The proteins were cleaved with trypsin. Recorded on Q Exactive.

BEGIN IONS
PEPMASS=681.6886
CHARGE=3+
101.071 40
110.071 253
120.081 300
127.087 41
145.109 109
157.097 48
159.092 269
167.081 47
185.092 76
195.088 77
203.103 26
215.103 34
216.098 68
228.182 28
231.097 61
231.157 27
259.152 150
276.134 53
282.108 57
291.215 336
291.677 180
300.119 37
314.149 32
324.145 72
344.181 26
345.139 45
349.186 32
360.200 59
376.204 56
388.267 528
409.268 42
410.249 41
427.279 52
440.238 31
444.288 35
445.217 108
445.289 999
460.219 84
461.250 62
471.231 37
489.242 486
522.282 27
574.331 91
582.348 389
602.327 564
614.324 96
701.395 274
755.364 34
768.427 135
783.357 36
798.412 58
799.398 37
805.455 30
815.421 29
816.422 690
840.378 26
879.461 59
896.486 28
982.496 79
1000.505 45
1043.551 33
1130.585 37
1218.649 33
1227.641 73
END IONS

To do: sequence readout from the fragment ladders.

The neutral mass calculated from the precursor m/z 681.6886 and charge 3+ is 2042.044 Da.

y ladder, starting at 19.018 for water plus a proton, read from the C-terminus:
y1 291.215: +272.197 = K(+144.10)
y2 388.267: +97.052 = P
y3 445.289: +57.022 = G
y4 582.348: +137.059 = H
y5 768.427: +186.079 = W
y6 896.486: +128.059 = Q
y7 1043.551: +147.065 = F
y8 1130.585: +87.034 = S
y9 1227.641: +97.056 = P
Remaining mass between the last y ion and MH+: 815.41 = an unread stretch

b series, N-terminal residue first, counted from a proton (1.007):
b1 259.152: +258.145 = N with the terminal +144.10
b2 360.200: +101.048 = T
b3 489.242: +129.042 = E
b4 602.327: +113.085 = L/I
b5 701.395: +99.068 = V
b6 816.422: +115.027 = D
b8 1000.505: +184.083 = a gap that fits P + S (order open)

(itraq4)-NTELVDPSFQWHGPK(itraq4) is the matched peptide, and its calculated mass is 2042.047 Da. The steps do not tell L from I, so the letters chosen there are not shown by the ladders.

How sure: 0.99
Identified fragments: 101.071 (imm Q); 110.071 (imm H); 120.081 (imm F); 145.109 (cleaved tag); 157.097 (internal PS-CO); 159.092 (imm W); 167.081 (internal PS-H2O); 185.092 (internal PS); 195.088 (internal HG); 203.103 (internal TE-CO); 215.103 (internal VD); 231.097 (internal TE); 231.157 (a1); 259.152 (b1); 276.134 (internal FQ); 282.108 (internal DPS-H2O); 291.215 (y1); 291.677 (y4++); 300.119 (internal DPS); 324.145 (internal WH); 344.181 (internal TEL); 360.200 (b2); 376.204 (y5-NH3++); 388.267 (y2); 427.279 (y3-H2O); 440.238 (y6-NH3++); 445.289 (y3); 460.219 (internal PSFQ); 461.250 (a3); 471.231 (b3-H2O); 489.242 (b3); 522.282 (y7++); 574.331 (a4); 582.348 (y4); 602.327 (b4); 614.324 (y9++); 701.395 (b5); 768.427 (y5); 783.357 (internal PSFQWH); 798.412 (b6-H2O); 799.398 (b6-NH3); 816.422 (b6); 879.461 (y6-NH3); 896.486 (y6); 982.496 (b8-H2O); 1000.505 (b8); 1043.551 (y7); 1130.585 (y8); 1227.641 (y9)